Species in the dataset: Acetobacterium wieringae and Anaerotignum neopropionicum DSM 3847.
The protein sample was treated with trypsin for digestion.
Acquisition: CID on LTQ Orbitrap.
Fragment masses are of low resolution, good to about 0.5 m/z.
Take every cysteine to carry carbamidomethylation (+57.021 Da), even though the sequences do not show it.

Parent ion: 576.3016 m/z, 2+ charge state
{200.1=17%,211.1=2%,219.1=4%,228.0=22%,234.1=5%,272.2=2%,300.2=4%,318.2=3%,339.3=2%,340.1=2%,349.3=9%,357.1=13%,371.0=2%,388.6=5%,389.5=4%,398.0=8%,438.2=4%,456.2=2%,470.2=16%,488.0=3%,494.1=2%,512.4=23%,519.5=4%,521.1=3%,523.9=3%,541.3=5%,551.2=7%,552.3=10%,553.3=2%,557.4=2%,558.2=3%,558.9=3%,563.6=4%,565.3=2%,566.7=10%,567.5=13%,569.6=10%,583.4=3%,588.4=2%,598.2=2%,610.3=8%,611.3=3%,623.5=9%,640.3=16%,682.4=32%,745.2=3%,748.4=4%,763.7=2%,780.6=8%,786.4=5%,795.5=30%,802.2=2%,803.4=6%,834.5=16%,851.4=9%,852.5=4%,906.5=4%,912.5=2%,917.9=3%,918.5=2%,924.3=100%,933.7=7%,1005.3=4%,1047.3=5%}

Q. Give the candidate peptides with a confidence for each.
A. NIELVAYDSK
Estimated confidence: near certain

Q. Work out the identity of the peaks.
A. {"200.1": "a2", "211.1": "b2-NH3", "228.0": "b2", "234.1": "y2", "340.1": "b3-NH3", "349.3": "y3", "357.1": "b3", "470.2": "b4", "494.1": "y4-H2O", "512.4": "y4", "519.5": "y9(2+)", "541.3": "a5", "551.2": "b5-H2O", "552.3": "b5-NH3", "553.3": "b5-NH3 isotope", "567.5": "precursor-H2O(2+)", "583.4": "y5", "623.5": "b6-NH3", "640.3": "b6", "682.4": "y6", "786.4": "b7-NH3", "795.5": "y7", "803.4": "b7", "906.5": "y8-H2O", "918.5": "b8", "924.3": "y8", "1005.3": "b9"}

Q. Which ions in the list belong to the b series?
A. b2, b3, b4, b6, b7, b8 and b9.

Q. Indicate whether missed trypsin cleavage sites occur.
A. None were missed.

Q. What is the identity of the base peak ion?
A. The peak at m/z 924.3 comes from y8, that is, the last 8 residues (ELVAYDSK), charge 1+.